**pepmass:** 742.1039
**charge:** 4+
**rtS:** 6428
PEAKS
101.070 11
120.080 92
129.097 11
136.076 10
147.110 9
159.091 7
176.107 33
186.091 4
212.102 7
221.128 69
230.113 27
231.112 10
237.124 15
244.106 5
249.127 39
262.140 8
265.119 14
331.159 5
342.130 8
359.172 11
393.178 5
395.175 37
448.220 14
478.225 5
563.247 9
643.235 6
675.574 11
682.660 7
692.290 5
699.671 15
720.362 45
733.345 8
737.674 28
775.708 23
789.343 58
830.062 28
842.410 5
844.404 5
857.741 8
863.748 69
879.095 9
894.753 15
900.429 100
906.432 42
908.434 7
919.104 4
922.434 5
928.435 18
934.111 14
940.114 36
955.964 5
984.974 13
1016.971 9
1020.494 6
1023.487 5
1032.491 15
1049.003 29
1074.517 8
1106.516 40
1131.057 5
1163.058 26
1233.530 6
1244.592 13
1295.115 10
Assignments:
101.070 Q immonium
120.080 F immonium
136.076 Y immonium
159.091 W immonium
212.102 int(TQ-H2O)
221.128 a2
230.113 int(TQ)
231.112 b2-H2O
237.124 int(TY-CO)
262.140 y2
265.119 int(TY)
331.159 int(TQT)
342.130 int(PED)
359.172 b3-H2O
393.178 int(QTY)
395.175 y6 2+
448.220 y3
478.225 b4
563.247 y4
643.235 int(PEDWD)
692.290 y5
699.671 y18 3+
775.708 y20 3+
789.343 y6
830.062 y21 3+
863.748 y22 3+
906.432 y23 3+
928.435 y15 2+
940.114 y24 3+
984.974 y16 2+
1020.494 y17 2+
1023.487 b18-H2O 2+
1032.491 b18 2+
1049.003 y18 2+
1074.517 y19-CH4SO 2+
1106.516 y19 2+
1131.057 y20-CH4SO 2+
1163.058 y20 2+
1233.530 y10
1244.592 y21 2+
1295.115 y22 2+
Suggested sequence: FTQTYLDGALKPHLM(+15.99)SEDIPEDWDK (99%)
Monoisotopic mass: 2964.3851 Da
Error: +0.5 ppm
Share of listed intensity explained: 68%
Bonds covered: 17 of 24
Source protein: protein disulfide-isomerase (HPBE_LOCUS6202, A0A183FHF8)
Protein's organism: Heligmosomoides polygyrus
Neutral mass: 2964.386 Da
Residues the ladder does not order: K11-M15, S16-D18, D24-K25

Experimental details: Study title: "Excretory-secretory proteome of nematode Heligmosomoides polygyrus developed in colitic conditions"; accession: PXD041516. The sample was taken from Heligmosomoides polygyrus bakeri. The study compares the excretory-secretory proteins of Heligmosomoides polygyrus bakeri fourth-stage larvae, males and females, that developed in mice with dextran sulphate sodium-induced colitis or in untreated control mice. Larvae were collected six days after infection, cultured by sex, and their secreted proteins identified by LC-MS/MS. L4 larvae collected 6 days post infection, cultured in vitro by sex; excretory-secretory proteins trypsin digested; LC-MS/MS on LTQ Orbitrap Elite (HCD); Mascot search against NCBInr Nematoda. Conditions of this sample: material: excretory-secretory products; time: L4 stage (6 days post infection). Proteolysis was carried out with trypsin. Mass spectrometer used: LTQ Orbitrap Elite.